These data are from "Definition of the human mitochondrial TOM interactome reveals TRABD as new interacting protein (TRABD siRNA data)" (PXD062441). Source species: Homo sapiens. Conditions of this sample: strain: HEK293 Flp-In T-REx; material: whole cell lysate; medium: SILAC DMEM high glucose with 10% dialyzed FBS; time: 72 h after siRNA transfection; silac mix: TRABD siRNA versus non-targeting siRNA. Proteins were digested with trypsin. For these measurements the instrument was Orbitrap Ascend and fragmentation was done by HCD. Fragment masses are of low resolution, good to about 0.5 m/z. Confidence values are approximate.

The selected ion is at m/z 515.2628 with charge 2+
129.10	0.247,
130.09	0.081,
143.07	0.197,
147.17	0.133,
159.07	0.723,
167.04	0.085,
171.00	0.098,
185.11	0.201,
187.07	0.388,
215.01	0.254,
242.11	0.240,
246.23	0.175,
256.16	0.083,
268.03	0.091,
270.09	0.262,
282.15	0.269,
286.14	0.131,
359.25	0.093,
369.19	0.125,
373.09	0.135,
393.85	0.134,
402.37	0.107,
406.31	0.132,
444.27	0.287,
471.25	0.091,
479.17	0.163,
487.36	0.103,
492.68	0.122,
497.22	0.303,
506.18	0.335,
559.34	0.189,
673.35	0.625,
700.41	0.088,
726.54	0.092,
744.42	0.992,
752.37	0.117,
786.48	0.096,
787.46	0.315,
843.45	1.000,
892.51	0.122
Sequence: SVVANDASTR[Label:13C(6)15N(4)] (firm)
Formula: C34[13C]6H70N10[15N]4O17; Calculated monoisotopic mass: 1028.5126 Da; Cleavages seen: 6 of 9; Source protein: tRNA (guanine(26)-N(2))-dimethyltransferase (TRMT1, Q9NXH9); Location: 179-188; Taxon: Homo sapiens; Order not shown by the fragments: S1-V2, A7-T9
Fragment annotation:
129.10	0.247 "?",
130.09	0.081 "?",
143.07	0.197 "?",
147.17	0.133 "?",
159.07	0.723 "a2",
167.04	0.085 "?",
171.00	0.098 "?",
185.11	0.201 "y1",
187.07	0.388 "b2",
215.01	0.254 "?",
242.11	0.240 "?",
246.23	0.175 "?",
256.16	0.083 "?",
268.03	0.091 "?",
270.09	0.262 "?",
282.15	0.269 "?",
286.14	0.131 "y2 or b3",
359.25	0.093 "?",
369.19	0.125 "?",
373.09	0.135 "y3 or y7(2+)",
393.85	0.134 "?",
402.37	0.107 "?",
406.31	0.132 "?",
444.27	0.287 "y4",
471.25	0.091 "b5",
479.17	0.163 "?",
487.36	0.103 "?",
492.68	0.122 "?",
497.22	0.303 "?",
506.18	0.335 "precursor-18(2+)",
559.34	0.189 "y5",
673.35	0.625 "y6",
700.41	0.088 "?",
726.54	0.092 "?",
744.42	0.992 "y7",
752.37	0.117 "?",
786.48	0.096 "?",
787.46	0.315 "?",
843.45	1.000 "y8",
892.51	0.122 "?"